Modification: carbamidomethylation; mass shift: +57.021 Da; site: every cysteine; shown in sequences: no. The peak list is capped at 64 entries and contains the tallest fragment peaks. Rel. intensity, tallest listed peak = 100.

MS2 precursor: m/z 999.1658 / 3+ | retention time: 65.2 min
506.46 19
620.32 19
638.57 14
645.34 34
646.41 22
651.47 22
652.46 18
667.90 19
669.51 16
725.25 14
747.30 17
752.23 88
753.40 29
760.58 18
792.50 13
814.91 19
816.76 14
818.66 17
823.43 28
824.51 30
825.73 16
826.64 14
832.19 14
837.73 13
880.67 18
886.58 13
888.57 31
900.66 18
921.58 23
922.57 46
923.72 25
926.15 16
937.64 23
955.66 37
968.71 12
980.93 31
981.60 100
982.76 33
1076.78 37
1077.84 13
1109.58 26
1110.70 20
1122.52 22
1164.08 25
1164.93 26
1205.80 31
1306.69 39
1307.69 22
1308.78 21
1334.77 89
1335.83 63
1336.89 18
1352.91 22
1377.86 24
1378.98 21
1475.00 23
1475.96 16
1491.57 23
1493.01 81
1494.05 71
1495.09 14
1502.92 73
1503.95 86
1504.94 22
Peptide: EKAPATAPAAQQAAGEPAPDTVVATFGDGQK isolated at M+1
Match probability: 60%
Competing matches: EKAPATAPAAQQ(+0.98)AAGEPAPDTVVATFGDGQK - 15%; EKAPATAPAAQ(+0.98)QAAGEPAPDTVVATFGDGQK - 10%
From protein: Lipoprotein (MXAN_4966, Q1D2K1)
Explained peaks (top candidate): y6 at 651.47, y8 at 823.43, y9 at 922.57, y13 at 1334.77, y13²⁺ at 667.90, y15 at 1502.92, y16²⁺ at 816.76, b7 at 669.51, b9 at 837.73, b14 at 1306.69, b16 at 1493.01, b16²⁺ at 747.30, y15²⁺ or y7 at 752.23, y18²⁺ or a10 at 880.67, y11 or b24²⁺ at 1122.52, y9 isotope at 923.72, b14 isotope at 1307.69, y13 isotope at 1335.83, b16 isotope at 1494.05

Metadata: Sampled organism(s): Myxococcus xanthus DK 1622. Sample conditions: strain: DK1622; material: colony cells from interaction zone; medium: CTT agar (1.5%); pairing: wild type with wild type (non-boundary); genotype: wild type. Cleaved with trypsin. Tandem mass spectra were obtained on LTQ Orbitrap Velos by means of CID fragmentation. Fragment masses are of low resolution, good to about 0.5 m/z.